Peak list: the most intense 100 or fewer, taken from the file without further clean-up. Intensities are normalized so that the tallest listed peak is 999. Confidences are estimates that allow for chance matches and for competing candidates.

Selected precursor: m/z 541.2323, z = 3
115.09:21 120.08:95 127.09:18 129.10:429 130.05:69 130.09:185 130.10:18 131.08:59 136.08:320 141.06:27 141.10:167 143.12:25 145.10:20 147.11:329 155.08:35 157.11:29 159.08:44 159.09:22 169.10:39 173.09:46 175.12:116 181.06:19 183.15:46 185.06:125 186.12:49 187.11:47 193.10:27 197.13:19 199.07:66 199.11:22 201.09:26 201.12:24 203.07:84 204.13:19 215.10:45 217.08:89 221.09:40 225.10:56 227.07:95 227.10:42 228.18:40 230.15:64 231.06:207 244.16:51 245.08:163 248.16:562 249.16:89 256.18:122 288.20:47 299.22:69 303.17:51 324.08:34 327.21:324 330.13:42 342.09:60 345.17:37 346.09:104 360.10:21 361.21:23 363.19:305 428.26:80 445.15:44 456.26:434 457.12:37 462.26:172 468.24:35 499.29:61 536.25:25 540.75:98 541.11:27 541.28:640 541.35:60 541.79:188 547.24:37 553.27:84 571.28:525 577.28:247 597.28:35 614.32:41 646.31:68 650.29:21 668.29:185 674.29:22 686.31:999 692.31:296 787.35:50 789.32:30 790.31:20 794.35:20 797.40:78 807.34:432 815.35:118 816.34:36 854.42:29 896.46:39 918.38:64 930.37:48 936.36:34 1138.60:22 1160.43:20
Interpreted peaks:
147.11 y1
248.16 y2
363.19 y3
462.26 y4
577.28 y5
692.31 y6
807.34 y7
256.18 b2
327.21 b3
456.26 b4
571.28 b5
686.31 b6
815.35 b7
930.37 b8
1160.43 b10
129.10 y1-H2O
130.09 y1-NH3
230.15 y2-H2O
345.17 y3-H2O
173.09 y3-H2O++
789.32 y7-H2O
790.31 y7-NH3
553.27 b5-H2O
668.29 b6-H2O
228.18 a2
299.22 a3
428.26 a4
187.11 internal DV-CO
199.07 internal DT-H2O
201.09 internal AE
203.07 internal DD-CO
215.10 internal DV
217.08 internal DT
227.07 internal ED-H2O
231.06 internal DD
245.08 internal ED
330.13 internal DDV
342.09 internal EDD-H2O
346.09 internal DDD
360.10 internal EDD
445.15 internal DDDV
130.10 y1-H2O M+1
249.16 y2 M+1
Shortlist:
1. RVAEDDEDDDVDTK | firm, 99%
Mass error: -0.0 ppm | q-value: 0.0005

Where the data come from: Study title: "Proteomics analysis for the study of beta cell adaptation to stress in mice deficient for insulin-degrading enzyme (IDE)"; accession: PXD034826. This sample is of Mus musculus origin. The protease used was trypsin. These spectra were measured on timsTOF. Processing: isotope clusters collapsed and converted to charge 1; other peaks left as measured.